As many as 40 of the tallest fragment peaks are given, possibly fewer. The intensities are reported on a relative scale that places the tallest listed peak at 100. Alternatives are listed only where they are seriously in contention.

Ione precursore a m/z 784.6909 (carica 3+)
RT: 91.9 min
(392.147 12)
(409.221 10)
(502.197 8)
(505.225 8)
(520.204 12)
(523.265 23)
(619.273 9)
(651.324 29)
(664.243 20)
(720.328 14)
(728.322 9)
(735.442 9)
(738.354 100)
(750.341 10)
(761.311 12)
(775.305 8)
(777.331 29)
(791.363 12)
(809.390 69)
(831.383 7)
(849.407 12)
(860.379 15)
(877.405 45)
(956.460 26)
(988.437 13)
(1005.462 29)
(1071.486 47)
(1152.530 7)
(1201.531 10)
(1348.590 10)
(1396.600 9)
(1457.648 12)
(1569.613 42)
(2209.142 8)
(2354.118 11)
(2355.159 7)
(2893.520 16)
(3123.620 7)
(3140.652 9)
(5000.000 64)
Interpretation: FGWNC[+57.0215]LVQFEDFASQNAYR (prob. 0.99)
Modified residues: carbamidomethylation on C5; Monoisotopic mass: 2351.0430 Da; Mass error: +3.4 ppm; Intensity explained: 60%; Bonds covered: 11 of 18; Precursor neutral mass: 2351.051 Da; Residues the ladder does not order: F1-N4, C5-V7, A17-R19
Matched peaks:
(392.147 12) (int FED)
(409.221 10) (y3)
(502.197 8) (unassigned)
(505.225 8) (b4)
(520.204 12) (int QFED)
(523.265 23) (y4)
(619.273 9) (unassigned)
(651.324 29) (y5)
(664.243 20) (unassigned)
(720.328 14) (unassigned)
(728.322 9) (unassigned)
(735.442 9) (unassigned)
(738.354 100) (y6)
(750.341 10) (unassigned)
(761.311 12) (b6-NH3)
(775.305 8) (unassigned)
(777.331 29) (unassigned)
(791.363 12) (unassigned)
(809.390 69) (y7)
(831.383 7) (unassigned)
(849.407 12) (a7)
(860.379 15) (b7-NH3)
(877.405 45) (b7)
(956.460 26) (y8)
(988.437 13) (b8-NH3)
(1005.462 29) (b8)
(1071.486 47) (y9)
(1152.530 7) (b9)
(1201.531 10) (unassigned)
(1348.590 10) (unassigned)
(1396.600 9) (b11)
(1457.648 12) (y12-H2O)
(1569.613 42) (unassigned)
(2209.142 8) (unassigned)
(2354.118 11) (unassigned)
(2355.159 7) (unassigned)
(2893.520 16) (unassigned)
(3123.620 7) (unassigned)
(3140.652 9) (unassigned)
(5000.000 64) (unassigned)

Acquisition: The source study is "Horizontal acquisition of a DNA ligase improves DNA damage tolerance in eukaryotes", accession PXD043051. Organism: Adineta vaga. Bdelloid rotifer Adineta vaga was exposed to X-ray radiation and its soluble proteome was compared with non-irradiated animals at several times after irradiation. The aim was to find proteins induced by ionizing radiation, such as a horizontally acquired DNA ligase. Sample conditions: material: whole animal soluble protein extract. Cleavage enzyme: trypsin. Measured on timsTOF Pro.